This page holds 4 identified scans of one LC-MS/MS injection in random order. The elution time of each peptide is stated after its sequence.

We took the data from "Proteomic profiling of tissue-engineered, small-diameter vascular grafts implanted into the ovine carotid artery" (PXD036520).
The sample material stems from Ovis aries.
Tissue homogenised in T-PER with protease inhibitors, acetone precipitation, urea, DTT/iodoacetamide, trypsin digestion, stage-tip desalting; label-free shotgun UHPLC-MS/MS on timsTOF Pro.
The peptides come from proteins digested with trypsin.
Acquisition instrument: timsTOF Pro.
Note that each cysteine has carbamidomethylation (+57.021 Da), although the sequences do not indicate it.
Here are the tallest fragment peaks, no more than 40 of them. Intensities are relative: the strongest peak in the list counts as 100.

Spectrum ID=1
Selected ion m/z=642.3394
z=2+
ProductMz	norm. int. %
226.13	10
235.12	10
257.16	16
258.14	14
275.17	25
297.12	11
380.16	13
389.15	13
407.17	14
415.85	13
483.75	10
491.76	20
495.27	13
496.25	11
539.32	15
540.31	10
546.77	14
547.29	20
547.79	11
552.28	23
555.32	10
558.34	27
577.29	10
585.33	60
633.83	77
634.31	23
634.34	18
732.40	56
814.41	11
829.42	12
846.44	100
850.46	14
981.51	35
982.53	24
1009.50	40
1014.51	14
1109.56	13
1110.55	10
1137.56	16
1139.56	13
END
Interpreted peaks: 275.17 = y2, 552.28 = y4, 585.33 = b5, 732.40 = b6, 846.44 = b7, 1009.50 = b8, 1137.56 = b9, 257.16 = y2-H2O, 258.14 = y2-NH3, 577.29 = y9-NH3(2+), 829.42 = b7-NH3, 496.25 = b8-H2O(2+), 981.51 = a8, 633.83 = precursor-NH3(2+)
Possible sequences:
- LRDSLFNYQK | 0.99
Retention time: 19.3 min

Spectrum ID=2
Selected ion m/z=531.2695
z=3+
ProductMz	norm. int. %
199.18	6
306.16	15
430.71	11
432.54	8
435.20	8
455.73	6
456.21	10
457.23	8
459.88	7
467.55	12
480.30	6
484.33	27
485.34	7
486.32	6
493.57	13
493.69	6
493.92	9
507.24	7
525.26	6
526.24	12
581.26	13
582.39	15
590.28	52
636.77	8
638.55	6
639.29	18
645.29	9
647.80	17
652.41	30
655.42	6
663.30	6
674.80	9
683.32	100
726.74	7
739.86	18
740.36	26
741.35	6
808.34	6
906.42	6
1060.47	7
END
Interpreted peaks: 306.16 = y2, 435.20 = y3, 526.24 = y8(2+), 590.28 = y9(2+), 647.80 = y10(2+), 683.32 = y11(2+), 739.86 = y12(2+), 639.29 = y10-NH3(2+), 674.80 = y11-NH3(2+), 199.18 = a2, 525.26 = precursor-H2O(3+), 740.36 = y12(2+) iso1
Possible sequences:
- LLADKEREMAEMR | 0.99
Retention time: 16.2 min

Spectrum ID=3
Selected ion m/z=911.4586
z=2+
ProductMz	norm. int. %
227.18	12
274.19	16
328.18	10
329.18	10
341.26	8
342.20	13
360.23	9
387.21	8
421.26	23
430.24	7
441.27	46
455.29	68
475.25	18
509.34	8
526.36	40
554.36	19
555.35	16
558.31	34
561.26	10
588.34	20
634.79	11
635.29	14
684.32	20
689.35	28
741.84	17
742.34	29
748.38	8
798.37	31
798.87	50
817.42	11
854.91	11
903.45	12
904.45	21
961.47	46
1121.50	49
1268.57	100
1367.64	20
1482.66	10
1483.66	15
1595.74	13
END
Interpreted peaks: 274.19 = y2, 421.26 = y3, 558.31 = y4, 689.35 = y5, 817.42 = y6, 904.45 = y7, 961.47 = y8, 1121.50 = y9, 561.26 = y9(2+), 1268.57 = y10, 634.79 = y10(2+), 1367.64 = y11, 684.32 = y11(2+), 1482.66 = y12, 741.84 = y12(2+), 1595.74 = y13, 798.37 = y13(2+), 854.91 = y14(2+), 227.18 = b2, 455.29 = b4, 554.36 = b5, 526.36 = a5, 328.18 = int LDV, 342.20 = int ILD, 441.27 = int ILDV, 635.29 = y10(2+) iso1, 742.34 = y12(2+) iso1, 798.87 = y13(2+) iso1, 1483.66 = y12 iso1
Possible sequences:
- LILDVFCGSQMHFVR | 0.99
Retention time: 44.7 min

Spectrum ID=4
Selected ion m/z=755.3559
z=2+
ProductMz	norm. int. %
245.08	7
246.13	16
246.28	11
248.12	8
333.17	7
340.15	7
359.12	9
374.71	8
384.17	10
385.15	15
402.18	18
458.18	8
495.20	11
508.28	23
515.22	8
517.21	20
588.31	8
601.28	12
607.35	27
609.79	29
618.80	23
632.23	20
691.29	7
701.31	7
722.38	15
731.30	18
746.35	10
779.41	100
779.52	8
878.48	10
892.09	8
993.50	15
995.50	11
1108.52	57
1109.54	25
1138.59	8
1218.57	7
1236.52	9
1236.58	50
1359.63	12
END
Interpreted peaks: 508.28 = y4, 607.35 = y5, 722.38 = y6, 779.41 = y7, 878.48 = y8, 993.50 = y9, 1108.52 = y10, 1236.58 = y11, 618.80 = y11(2+), 402.18 = b3, 517.21 = b4, 632.23 = b5, 731.30 = b6, 1236.52 = b11, 1218.57 = y11-H2O, 609.79 = y11-H2O(2+), 384.17 = b3-H2O, 385.15 = b3-NH3, 246.13 = a2, 746.35 = precursor-H2O(2+), 359.12 = int QDD, 458.18 = int QDDV
Possible sequences:
- CLQDDVGDVSFVR | 0.99
Retention time: 32.3 min